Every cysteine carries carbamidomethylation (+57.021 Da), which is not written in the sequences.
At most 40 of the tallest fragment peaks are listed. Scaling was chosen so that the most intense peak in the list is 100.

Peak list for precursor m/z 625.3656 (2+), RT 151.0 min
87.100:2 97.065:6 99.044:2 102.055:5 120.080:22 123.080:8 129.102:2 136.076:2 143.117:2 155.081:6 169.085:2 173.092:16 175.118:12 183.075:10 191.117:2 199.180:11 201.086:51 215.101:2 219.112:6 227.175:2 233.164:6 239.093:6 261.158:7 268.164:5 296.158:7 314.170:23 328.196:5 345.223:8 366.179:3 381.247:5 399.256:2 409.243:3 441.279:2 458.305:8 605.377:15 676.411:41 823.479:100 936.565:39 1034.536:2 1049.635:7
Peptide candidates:
#1 EALIFAFLGLR | probable, 90%
Modified residues: none
Share of listed intensity explained: 86%
Precursor neutral mass: 1248.717 Da
Residues whose order the peaks leave open: E1-A2, G9-L10
Ions assigned:
87.100 2 n/a
97.065 6 n/a
99.044 2 n/a
102.055 5 a1+
120.080 22 imm(F)
123.080 8 n/a
129.102 2 n/a
136.076 2 n/a
143.117 2 n/a
155.081 6 n/a
169.085 2 n/a
173.092 16 a2+
175.118 12 y1+
183.075 10 b2-H2O+
191.117 2 int. FA-CO
199.180 11 int. LI-CO
201.086 51 b2+
215.101 2 n/a
219.112 6 int. FA
227.175 2 int. LI
233.164 6 int. IF-CO
239.093 6 n/a
261.158 7 int. IF
268.164 5 n/a
296.158 7 b3-H2O+
314.170 23 b3+
328.196 5 y3-NH3+
345.223 8 y3+
366.179 3 int. FAF
381.247 5 n/a
399.256 2 n/a
409.243 3 b4-H2O+
441.279 2 y4-NH3+
458.305 8 y4+
605.377 15 y5+
676.411 41 y6+
823.479 100 y7+
936.565 39 y8+
1034.536 2 n/a
1049.635 7 n/a

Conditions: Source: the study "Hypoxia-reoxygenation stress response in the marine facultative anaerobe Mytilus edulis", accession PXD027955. Sample: Mytilus edulis. Conditions of this sample: material: digestive gland mitochondria; extract: phosphoprotein enrichment; treatment: hypoxia-reoxygenation (10 min anoxia, 15 min reoxygenation). Proteins were subjected to digestion with trypsin. Mass spectrometer: Q Exactive.